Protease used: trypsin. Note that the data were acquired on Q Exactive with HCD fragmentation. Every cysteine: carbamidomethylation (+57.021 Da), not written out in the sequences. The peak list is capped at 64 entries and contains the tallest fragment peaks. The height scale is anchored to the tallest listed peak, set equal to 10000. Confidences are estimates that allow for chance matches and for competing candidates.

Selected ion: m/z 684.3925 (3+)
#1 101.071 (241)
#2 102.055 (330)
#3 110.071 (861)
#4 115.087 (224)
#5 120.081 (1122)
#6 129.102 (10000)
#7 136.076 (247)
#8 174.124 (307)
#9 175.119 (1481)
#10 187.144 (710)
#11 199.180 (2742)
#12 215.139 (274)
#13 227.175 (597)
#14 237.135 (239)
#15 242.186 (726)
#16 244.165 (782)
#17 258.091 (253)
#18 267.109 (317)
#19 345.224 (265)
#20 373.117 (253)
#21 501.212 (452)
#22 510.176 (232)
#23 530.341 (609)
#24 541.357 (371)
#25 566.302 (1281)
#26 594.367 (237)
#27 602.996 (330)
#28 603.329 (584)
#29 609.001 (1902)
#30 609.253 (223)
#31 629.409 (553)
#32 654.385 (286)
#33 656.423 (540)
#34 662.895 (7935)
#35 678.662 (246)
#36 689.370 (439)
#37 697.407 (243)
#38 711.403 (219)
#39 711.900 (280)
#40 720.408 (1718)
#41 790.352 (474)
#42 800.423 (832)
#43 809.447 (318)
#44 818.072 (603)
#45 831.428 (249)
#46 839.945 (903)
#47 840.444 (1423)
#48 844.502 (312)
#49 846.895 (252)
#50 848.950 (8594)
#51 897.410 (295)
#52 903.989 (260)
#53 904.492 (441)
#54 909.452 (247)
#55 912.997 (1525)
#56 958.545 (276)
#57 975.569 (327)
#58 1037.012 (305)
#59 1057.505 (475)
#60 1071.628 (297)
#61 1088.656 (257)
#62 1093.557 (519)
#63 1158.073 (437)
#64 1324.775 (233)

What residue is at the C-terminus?
Arginine, R.

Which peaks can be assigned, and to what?
imm(H) (110.071); imm(F) (120.081); y1+ (175.119); a2+ (199.180); b2+ (227.175); int. HV (237.135); int. IK (242.186); int. PC (258.091); int. PCN[Deamidated] (373.117); int. KPCN[Deamidated] (501.212); int. PCN[Deamidated]H (510.176); y4+ (541.357); y14+++ (566.302); y10++ (594.367); y15+++ (609.001); y11-NH3++ (654.385); y11++ (662.895); y12-H2O++ (711.403); y12-NH3++ (711.900); y12++ (720.408); y13++ (800.423); y14-H2O++ (839.945); y14-NH3++ (840.444); y14++ (848.950); y15-H2O++ (903.989); y15-NH3++ (904.492); y15++ (912.997); y8-NH3+ (958.545); y8+ (975.569); y9-NH3+ (1071.628); y9+ (1088.656); y11+ (1324.775)

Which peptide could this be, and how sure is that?
IIKPCN[Deamidated]HVLSLSFPIRR, confident